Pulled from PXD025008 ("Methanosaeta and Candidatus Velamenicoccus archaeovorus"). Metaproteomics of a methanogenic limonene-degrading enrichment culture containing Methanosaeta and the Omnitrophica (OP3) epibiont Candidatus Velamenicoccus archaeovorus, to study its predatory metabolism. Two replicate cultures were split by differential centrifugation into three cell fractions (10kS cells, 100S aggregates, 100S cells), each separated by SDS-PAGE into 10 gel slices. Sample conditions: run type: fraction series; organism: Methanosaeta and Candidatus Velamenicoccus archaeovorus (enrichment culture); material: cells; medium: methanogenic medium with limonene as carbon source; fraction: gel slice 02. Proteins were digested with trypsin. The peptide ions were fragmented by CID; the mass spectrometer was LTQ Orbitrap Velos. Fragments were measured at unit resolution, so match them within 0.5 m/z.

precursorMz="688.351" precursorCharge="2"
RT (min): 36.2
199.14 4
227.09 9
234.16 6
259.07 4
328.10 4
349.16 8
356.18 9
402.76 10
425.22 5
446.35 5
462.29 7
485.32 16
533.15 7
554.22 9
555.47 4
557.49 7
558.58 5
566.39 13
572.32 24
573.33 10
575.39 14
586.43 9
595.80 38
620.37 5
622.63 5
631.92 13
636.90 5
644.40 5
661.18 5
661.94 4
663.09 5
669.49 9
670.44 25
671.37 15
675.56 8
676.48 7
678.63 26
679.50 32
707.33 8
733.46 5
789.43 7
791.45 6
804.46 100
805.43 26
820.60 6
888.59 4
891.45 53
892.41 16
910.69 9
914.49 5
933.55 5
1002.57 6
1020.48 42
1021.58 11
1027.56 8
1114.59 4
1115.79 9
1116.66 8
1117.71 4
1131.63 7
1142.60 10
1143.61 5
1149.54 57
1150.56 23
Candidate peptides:
#1 LLEESPSSALDSK - 0.99
PTMs: none | Elemental formula: C58H98N14O24 | Theoretical neutral mass: 1374.6878 Da | Matched intensity: 69% | Bonds covered: 10 of 12 | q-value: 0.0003 | Neutral mass: 1374.687 Da | Order not fixed by the main ion series: S8-A9, S12-K13
Peak annotations:
y8	804.46
y11	1149.54
y9	891.45
y10	1020.48
precursor-H2O(2+)	679.50
y8 13C	805.43
b5	572.32
y11 13C	1150.56
y9 13C	892.41
b4	485.32
y11(2+)	575.39
y11-H2O(2+)	566.39
y12(2+)	631.92
y10 13C	1021.58
y8(2+)	402.76
b11	1142.60
b5 13C	573.33
b5-H2O	554.22
b3	356.18
b6	669.49
b2	227.09
y3	349.16
b10	1027.56
y7	707.33
y11-H2O	1131.63
y4	462.29
y10-H2O	1002.57
y2	234.16
y6	620.37
b11 13C	1143.61
b9	914.49
y9(2+)	446.35
a2	199.14
a11	1114.59